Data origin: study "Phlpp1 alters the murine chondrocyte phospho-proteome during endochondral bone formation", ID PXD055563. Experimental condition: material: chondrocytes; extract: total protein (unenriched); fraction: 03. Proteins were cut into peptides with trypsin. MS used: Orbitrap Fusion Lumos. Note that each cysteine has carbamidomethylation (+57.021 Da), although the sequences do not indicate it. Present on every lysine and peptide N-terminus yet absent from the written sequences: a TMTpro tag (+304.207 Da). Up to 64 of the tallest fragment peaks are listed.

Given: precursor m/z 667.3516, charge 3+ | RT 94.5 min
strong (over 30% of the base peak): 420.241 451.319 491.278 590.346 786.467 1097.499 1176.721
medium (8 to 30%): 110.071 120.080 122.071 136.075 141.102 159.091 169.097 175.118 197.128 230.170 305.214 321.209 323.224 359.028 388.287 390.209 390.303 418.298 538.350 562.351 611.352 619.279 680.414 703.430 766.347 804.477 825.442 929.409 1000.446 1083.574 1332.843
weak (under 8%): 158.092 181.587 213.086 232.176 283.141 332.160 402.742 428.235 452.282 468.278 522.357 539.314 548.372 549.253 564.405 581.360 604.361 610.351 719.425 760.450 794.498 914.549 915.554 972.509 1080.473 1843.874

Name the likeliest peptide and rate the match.
N[Deamidated]AVITVPAYFNDSQR
Conf.: 0.99

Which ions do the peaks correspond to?
ion	m/z
immonium F	120.080
immonium Y	136.075
internal PA-28	141.102
y1-17	158.092
internal PA	169.097
y1	175.118
internal VP	197.128
intact tag	305.214
internal PAY	332.160
y3	390.209
b1	420.241
b2	491.278
y9^2	549.253
a3	562.351
b3	590.346
y5	619.279
b4	703.430
y6	766.347
b5-18	786.467
b5	804.477
y7	929.409
y8	1000.446
y9-17	1080.473
y9	1097.499

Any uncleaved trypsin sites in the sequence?
There are none.

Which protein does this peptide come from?
Heat shock 70 kDa protein 1-like (Hspa1l, P16627), residues 143 to 157 (other genes whose proteins hold it: 7).

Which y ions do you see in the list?
y1, y3, y5, y6, y7, y8 and y9.